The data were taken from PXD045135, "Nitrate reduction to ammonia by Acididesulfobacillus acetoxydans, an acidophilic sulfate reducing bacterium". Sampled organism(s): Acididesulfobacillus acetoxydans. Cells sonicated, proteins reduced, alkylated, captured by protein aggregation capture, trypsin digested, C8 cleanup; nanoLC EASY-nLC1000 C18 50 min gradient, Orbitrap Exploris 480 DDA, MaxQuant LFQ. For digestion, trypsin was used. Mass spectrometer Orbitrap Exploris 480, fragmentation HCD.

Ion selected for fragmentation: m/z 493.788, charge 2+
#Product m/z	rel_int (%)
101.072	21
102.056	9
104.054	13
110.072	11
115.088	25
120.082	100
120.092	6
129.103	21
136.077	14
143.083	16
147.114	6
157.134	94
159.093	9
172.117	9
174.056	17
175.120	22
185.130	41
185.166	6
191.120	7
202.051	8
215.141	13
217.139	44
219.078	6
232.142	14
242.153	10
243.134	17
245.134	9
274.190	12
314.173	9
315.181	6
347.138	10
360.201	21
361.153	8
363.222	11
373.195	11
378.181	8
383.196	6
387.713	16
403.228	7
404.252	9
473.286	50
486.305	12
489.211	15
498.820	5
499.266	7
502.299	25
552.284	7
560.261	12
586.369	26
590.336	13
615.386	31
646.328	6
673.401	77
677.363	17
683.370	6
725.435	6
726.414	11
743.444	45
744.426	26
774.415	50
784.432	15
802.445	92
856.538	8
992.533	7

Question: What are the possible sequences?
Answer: {"ALESLLQGR": 0.99}

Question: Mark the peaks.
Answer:
175.120 → y1
232.142 → y2
360.201 → y3
473.286 → y4
586.369 → y5
673.401 → y6
802.445 → y7
185.130 → b2
314.173 → b3
784.432 → y7-H2O
383.196 → b4-H2O
157.134 → a2
101.072 → imm(Q)
102.056 → imm(E)